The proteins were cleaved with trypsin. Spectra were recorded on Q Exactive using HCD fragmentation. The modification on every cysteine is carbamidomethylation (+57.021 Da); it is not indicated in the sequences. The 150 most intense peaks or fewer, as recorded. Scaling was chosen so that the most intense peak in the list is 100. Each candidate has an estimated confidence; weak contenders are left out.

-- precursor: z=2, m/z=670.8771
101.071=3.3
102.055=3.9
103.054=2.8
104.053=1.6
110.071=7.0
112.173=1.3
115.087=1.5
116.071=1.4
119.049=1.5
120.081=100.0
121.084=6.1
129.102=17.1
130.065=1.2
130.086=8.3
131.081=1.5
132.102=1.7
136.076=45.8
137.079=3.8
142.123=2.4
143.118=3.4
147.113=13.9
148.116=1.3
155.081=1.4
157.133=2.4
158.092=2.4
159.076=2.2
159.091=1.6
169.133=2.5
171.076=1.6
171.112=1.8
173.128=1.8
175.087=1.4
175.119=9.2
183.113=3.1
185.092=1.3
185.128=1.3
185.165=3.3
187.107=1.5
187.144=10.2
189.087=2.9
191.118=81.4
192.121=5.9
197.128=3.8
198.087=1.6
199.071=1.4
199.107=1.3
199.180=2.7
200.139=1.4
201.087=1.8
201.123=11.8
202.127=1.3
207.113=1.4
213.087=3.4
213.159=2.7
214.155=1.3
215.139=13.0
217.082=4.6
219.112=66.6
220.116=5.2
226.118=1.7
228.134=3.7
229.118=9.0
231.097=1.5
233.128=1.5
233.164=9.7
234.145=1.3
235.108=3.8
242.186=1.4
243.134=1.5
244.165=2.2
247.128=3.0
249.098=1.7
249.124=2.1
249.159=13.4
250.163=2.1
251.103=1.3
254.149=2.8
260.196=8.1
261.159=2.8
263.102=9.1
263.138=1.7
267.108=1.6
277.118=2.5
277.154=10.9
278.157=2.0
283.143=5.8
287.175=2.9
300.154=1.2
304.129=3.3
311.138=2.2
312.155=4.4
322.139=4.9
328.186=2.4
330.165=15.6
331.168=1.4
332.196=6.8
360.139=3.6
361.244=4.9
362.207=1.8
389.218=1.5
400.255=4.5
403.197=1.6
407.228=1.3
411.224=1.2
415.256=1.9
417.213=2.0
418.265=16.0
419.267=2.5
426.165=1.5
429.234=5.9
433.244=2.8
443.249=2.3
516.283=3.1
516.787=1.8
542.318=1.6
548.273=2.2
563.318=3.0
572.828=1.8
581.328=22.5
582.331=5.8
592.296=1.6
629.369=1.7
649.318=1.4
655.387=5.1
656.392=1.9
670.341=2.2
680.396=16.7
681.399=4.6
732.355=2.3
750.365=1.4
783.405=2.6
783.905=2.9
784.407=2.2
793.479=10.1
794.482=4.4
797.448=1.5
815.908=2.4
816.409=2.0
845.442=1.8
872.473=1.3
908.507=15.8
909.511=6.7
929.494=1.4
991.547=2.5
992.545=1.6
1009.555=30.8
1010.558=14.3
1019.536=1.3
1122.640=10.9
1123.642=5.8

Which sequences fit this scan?
AFITDIVYGTLK
Assignment confidence: confident

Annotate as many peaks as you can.
- immonium F, 120.081
- immonium F isotope, 121.084
- y1-H2O, 129.102
- y1-NH3, 130.086
- int(GT-CO), 131.081
- immonium Y, 136.076
- immonium Y isotope, 137.079
- y1, 147.113
- y1 isotope, 148.116
- int(GT), 159.076
- int(IV-CO), 185.165
- int(IT-CO), 187.144
- int(TD-CO), 189.087
- a2, 191.118
- a2 isotope, 192.121
- int(IT-H2O), 197.128
- int(TD-H2O), 199.071
- int(DI-CO), 201.123
- int(DI-CO) isotope, 202.127
- int(IV), 213.159
- int(IT), 215.139
- int(TD), 217.082
- b2, 219.112
- b2 isotope, 220.116
- int(DI), 229.118
- int(FI-CO), 233.164
- y2-H2O, 242.186
- y2, 260.196
- int(FI), 261.159
- int(VY), 263.138
- int(YGT-H2O), 304.129
- int(ITD-H2O), 312.155
- int(YGT), 322.139
- int(DIV), 328.186
- int(ITD), 330.165
- int(ITD) isotope, 331.168
- b3, 332.196
- y3, 361.244
- int(FIT), 362.207
- y4-H2O, 400.255
- y4, 418.265
- y4 isotope, 419.267
- int(TDIV), 429.234
- b4, 433.244
- int(ITDI), 443.249
- b5, 548.273
- y5-H2O, 563.318
- y5, 581.328
- y5 isotope, 582.331
- y6, 680.396
- y6 isotope, 681.399
- y7, 793.479
- y7 isotope, 794.482
- y8, 908.507
- y8 isotope, 909.511
- y9-H2O, 991.547
- y9-H2O isotope, 992.545
- y9, 1009.555
- y9 isotope, 1010.558
- y10, 1122.640
- y10 isotope, 1123.642

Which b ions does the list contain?
b2, b3, b4 and b5.

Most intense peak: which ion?
Identity of m/z 120.081: immonium F - the immonium ion of phenylalanine.

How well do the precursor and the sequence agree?
theoretical_mz=670.8767; error=+0.7 ppm.

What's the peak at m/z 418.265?
m/z 418.265: y4, the last 4 residues (GTLK), charge 1+.